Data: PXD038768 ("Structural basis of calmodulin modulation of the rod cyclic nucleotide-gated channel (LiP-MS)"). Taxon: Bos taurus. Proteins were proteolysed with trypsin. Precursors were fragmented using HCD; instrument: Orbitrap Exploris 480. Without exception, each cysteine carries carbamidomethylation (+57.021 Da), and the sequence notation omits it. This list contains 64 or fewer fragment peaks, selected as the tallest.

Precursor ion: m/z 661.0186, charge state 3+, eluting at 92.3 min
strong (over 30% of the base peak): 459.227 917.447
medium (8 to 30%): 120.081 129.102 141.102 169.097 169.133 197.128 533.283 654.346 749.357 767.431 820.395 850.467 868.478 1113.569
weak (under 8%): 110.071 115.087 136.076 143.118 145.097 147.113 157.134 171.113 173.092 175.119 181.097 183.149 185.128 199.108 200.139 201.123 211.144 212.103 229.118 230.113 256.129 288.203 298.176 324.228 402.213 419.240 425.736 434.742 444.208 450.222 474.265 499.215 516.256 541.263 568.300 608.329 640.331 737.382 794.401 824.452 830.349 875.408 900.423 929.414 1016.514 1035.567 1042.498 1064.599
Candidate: AKEDPLLTPVPASENPFR, 99%
Modifications: none
Calculated mass: 1980.0316 Da
Protein's organism: Bos taurus
Neutral mass: 1980.034 Da
Cleavage: one end was not made by the enzyme
Residues the ladder does not order: A1-K2, E3-D4, S13-E14, P16-F17
Interpreted peaks: 120.081 -> Imm-F; 141.102 -> internal PA-CO; 169.097 -> internal PA; 169.133 -> internal PV-CO; 171.113 -> internal TP-CO; 175.119 -> y1; 181.097 -> internal TP-H2O; 183.149 -> internal PL-CO; 197.128 -> internal PV; 199.108 -> internal TP; 200.139 -> b2; 211.144 -> internal PL; 212.103 -> internal NP; 256.129 -> internal PAS; 298.176 -> internal TPV; 324.228 -> internal PLL; 402.213 -> y3-NH3; 419.240 -> y3; 425.736 -> b8-H2O²⁺; 434.742 -> b8²⁺; 444.208 -> b4; 450.222 -> y8-H2O²⁺; 459.227 -> y8²⁺; 474.265 -> b9-H2O²⁺; 499.215 -> internal PASEN; 516.256 -> y4-NH3; 533.283 -> y4; 541.263 -> b5; 608.329 -> b12-NH3²⁺; 654.346 -> b6; 749.357 -> y6; 767.431 -> b7; 820.395 -> y7; 850.467 -> b8-H2O; 868.478 -> b8; 900.423 -> y8-NH3; 917.447 -> y8; 1016.514 -> y9; 1064.599 -> b10; 1113.569 -> y10